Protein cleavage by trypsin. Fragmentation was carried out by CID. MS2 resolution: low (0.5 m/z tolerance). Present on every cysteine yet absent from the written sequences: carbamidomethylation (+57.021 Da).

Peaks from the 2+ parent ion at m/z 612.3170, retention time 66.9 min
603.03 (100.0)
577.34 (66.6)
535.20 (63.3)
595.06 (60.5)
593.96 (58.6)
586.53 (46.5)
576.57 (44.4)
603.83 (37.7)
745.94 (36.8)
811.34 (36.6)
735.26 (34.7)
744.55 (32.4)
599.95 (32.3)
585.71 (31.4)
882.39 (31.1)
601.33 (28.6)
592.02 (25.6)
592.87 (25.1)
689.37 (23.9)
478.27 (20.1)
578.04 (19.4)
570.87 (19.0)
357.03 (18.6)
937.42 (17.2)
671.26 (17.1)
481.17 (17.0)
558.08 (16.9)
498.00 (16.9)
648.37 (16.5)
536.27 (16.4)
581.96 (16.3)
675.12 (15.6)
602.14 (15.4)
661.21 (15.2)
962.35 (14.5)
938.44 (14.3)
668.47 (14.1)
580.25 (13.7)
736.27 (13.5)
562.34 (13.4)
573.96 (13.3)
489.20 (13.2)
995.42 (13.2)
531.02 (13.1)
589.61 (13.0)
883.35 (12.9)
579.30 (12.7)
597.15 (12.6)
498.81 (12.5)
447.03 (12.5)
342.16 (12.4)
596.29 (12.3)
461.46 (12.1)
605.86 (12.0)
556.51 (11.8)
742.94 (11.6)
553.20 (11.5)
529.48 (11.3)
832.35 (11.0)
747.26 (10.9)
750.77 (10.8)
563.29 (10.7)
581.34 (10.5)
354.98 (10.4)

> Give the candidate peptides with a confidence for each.
LDIFSLGDTSR - 99%

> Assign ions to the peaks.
{"b3": 342.16, "y4": 478.27, "b4": 489.20, "y5": 535.20, "y5 iso1": 536.27, "precursor-H2O^2": 603.03, "y6": 648.37, "b6-H2O": 671.26, "b6": 689.37, "y7": 735.26, "y7 iso1": 736.27, "y8": 882.39, "y8 iso1": 883.35, "b9": 962.35, "y9": 995.42}

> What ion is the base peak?
For m/z 603.03, the assignment is precursor-H2O^2: the whole peptide after loss of water.

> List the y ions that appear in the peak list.
y4, y5, y6, y7, y8 and y9.

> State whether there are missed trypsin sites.
It has none.

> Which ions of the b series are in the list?
b3, b4, b6 and b9.